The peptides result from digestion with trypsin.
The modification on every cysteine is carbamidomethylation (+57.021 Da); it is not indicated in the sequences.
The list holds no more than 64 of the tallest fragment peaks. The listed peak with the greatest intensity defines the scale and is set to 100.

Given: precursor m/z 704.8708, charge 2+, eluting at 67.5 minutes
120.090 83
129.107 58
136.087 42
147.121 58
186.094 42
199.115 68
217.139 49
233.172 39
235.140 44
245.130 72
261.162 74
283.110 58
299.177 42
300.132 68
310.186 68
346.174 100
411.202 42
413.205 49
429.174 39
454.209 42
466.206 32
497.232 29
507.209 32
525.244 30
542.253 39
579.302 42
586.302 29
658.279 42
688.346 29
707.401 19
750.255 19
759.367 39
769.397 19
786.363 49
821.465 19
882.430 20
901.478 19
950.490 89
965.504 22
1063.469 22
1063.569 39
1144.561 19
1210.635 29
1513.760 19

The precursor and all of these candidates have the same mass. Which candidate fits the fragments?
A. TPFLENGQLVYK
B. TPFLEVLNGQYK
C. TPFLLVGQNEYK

Best fit: A

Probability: 0.99
Fragment annotation: b_2 (199.12) | int(NGQ) (300.13) | y_2 (310.19) | b_3 (346.17) | int(ENGQ) (429.17) | y_6 (707.40) | b_7 (759.37) | y_7 (821.47) | y_8 (950.49) | y_9 (1063.57) | y_10 (1210.64)